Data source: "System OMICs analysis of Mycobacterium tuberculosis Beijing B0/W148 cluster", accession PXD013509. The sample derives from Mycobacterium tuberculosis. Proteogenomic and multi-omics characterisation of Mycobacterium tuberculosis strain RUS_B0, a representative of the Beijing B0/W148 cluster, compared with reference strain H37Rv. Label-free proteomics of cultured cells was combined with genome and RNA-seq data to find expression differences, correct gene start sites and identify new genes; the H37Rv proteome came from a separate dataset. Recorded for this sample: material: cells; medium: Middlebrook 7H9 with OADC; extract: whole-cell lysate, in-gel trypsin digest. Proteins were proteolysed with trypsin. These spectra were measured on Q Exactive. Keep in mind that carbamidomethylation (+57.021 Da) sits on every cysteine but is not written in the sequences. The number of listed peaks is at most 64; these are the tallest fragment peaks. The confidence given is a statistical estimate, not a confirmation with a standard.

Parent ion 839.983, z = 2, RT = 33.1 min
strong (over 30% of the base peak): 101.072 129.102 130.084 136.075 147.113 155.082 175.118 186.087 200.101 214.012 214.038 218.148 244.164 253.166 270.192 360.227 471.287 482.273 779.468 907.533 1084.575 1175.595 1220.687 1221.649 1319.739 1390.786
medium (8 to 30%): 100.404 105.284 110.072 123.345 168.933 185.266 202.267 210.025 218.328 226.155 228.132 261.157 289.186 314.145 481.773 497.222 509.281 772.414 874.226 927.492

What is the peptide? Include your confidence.
LRPDILAQGQQVAAAK [99%]

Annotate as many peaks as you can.
147.113 is y1, 218.148 is y2, 289.186 is y3, 360.227 is y4, 270.192 is b2, 482.273 is b4, 779.468 is b7, 907.533 is b8, 1220.687 is b11, 1319.739 is b12, 1390.786 is b13, 129.102 is y1-H2O, 130.084 is y1-NH3, 253.166 is b2-NH3, 314.145 is QGQ internal, 101.072 is immonium Q

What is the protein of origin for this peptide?
Fructose-bisphosphate aldolase (fba, P9WQA3), residues 222 to 237.